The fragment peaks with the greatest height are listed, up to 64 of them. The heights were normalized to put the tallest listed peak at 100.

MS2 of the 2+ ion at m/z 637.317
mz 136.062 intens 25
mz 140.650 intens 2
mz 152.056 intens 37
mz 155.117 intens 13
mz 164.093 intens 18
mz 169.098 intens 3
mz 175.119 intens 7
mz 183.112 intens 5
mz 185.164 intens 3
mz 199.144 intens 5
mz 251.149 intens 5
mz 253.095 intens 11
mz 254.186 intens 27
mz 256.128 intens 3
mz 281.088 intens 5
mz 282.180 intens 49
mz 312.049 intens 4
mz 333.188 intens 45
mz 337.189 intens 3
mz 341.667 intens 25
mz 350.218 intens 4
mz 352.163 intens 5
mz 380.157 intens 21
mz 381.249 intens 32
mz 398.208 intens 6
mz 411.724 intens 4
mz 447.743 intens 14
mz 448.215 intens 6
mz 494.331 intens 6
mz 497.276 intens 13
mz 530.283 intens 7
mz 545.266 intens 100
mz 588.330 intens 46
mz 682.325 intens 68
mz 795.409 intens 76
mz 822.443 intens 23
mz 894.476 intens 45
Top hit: S[+79.9663]IVVIHPDTGR
Estimated probability: 99%
Modifications: phosphorylation on S1
Elemental formula: C52H89N16O19P
Calculated mass: 1272.6228 Da
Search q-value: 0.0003
Protein match: Periplakin (PPL, O60437)
Taxon: Homo sapiens
Order not shown by the fragments: S1-I2, T9-G10
Ions assigned:
mz 136.062 intens 25 <unknown>
mz 140.650 intens 2 <unknown>
mz 152.056 intens 37 <unknown>
mz 155.117 intens 13 <unknown>
mz 164.093 intens 18 <unknown>
mz 169.098 intens 3 <unknown>
mz 175.119 intens 7 <y(1)>
mz 183.112 intens 5 <b(2)-H3PO4>
mz 185.164 intens 3 <unknown>
mz 199.144 intens 5 <int(VV)>
mz 251.149 intens 5 <int(IH)>
mz 253.095 intens 11 <a(2)>
mz 254.186 intens 27 <unknown>
mz 256.128 intens 3 <unknown>
mz 281.088 intens 5 <b(2)>
mz 282.180 intens 49 <b(3)-H3PO4>
mz 312.049 intens 4 <unknown>
mz 333.188 intens 45 <y(3)>
mz 337.189 intens 3 <unknown>
mz 341.667 intens 25 <y(6)++>
mz 350.218 intens 4 <int(VIH)>
mz 352.163 intens 5 <a(3)>
mz 380.157 intens 21 <b(3)>
mz 381.249 intens 32 <b(4)-H3PO4>
mz 398.208 intens 6 <y(7)++>
mz 411.724 intens 4 <unknown>
mz 447.743 intens 14 <y(8)++>
mz 448.215 intens 6 <y(4)>
mz 494.331 intens 6 <b(5)-H3PO4>
mz 497.276 intens 13 <y(9)++>
mz 530.283 intens 7 <unknown>
mz 545.266 intens 100 <y(5)>
mz 588.330 intens 46 <prec-H3PO4++>
mz 682.325 intens 68 <y(6)>
mz 795.409 intens 76 <y(7)>
mz 822.443 intens 23 <unknown>
mz 894.476 intens 45 <y(8)>

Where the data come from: Sample organism: Homo sapiens. Recorded for this sample: material: cancer cell line. The proteins underwent trypsin digestion. Instrument = Q Exactive Plus.